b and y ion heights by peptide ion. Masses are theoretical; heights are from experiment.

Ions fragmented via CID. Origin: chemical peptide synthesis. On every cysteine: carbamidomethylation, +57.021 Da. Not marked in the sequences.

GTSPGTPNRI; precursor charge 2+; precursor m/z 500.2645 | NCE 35
    (377.714 100) <y7²⁺>
    (421.230 64) <y8²⁺>
    (754.421 21) <y7>
    (434.717 9) <b9²⁺>
    (600.346 9) <y5>
    (657.368 4) <y6>
    (841.453 4) <y8>
    (300.677 3) <y5²⁺>
    (343.161 1) <b4>
    (288.203 1) <y2>
    (400.183 1) <b5>
    (246.108 1) <b3>
    (402.246 1) <y3>
    (868.427 1) <b9>
    (159.076 1) <b2>
    (471.754 1) <y9²⁺>
    (329.188 1) <y6²⁺>
    (712.326 1) <b8>
    (499.299 1) <y4>
    (598.283 1) <b7>
    (501.230 1) <b6>
    (132.102 1) <y1>

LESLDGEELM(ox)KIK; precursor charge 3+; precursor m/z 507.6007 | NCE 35
    (639.834 100) <y11²⁺>
    (704.355 17) <y12²⁺>
    (243.134 12) <b2>
    (482.263 4) <y8²⁺>
    (596.318 3) <y10²⁺>
    (539.776 3) <y9²⁺>
    (631.303 3) <b11²⁺>
    (558.277 1) <b5>
    (389.231 1) <y6²⁺>
    (330.166 1) <b3>
    (388.292 1) <y3>
    (648.411 1) <y5>
    (443.250 1) <b4>
    (687.845 1) <b12²⁺>
    (1133.503 1) <b10>
    (260.197 1) <y2>
    (535.327 1) <y4>
    (777.454 1) <y6>
    (963.518 1) <y8>
    (873.384 1) <b8>
    (744.341 1) <b7>
    (324.709 1) <y5²⁺>
    (906.496 1) <y7>
    (986.468 1) <b9>
    (615.298 1) <b6>
    (1078.545 1) <y9>
    (268.167 1) <y4²⁺>
    (147.113 1) <y1>
    (194.650 1) <y3²⁺>
    (1261.598 1) <b11>

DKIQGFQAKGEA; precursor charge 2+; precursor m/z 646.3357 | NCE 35
    (807.400 100) <y8>
    (601.812 90) <b11²⁺>
    (588.822 69) <y11²⁺>
    (1048.542 60) <y10>
    (935.458 42) <y9>
    (404.203 40) <y8²⁺>
    (404.214 40) <y4>
    (357.213 33) <b3>
    (888.457 31) <b8>
    (475.251 31) <y5>
    (1016.552 28) <b9>
    (603.310 28) <y6>
    (244.129 24) <b2>
    (750.378 19) <y7>
    (817.420 18) <b7>
    (468.233 17) <y9²⁺>
    (485.272 15) <b4>
    (689.362 15) <b6>
    (537.291 11) <b10²⁺>
    (276.119 9) <y3>
    (1073.574 8) <b10>
    (542.293 7) <b5>
    (508.780 5) <b9²⁺>
    (409.214 1) <b7²⁺>
    (219.098 1) <y2>
    (302.158 1) <y6²⁺>
    (345.184 1) <b6²⁺>
    (1176.637 1) <y11>
    (1202.616 1) <b11>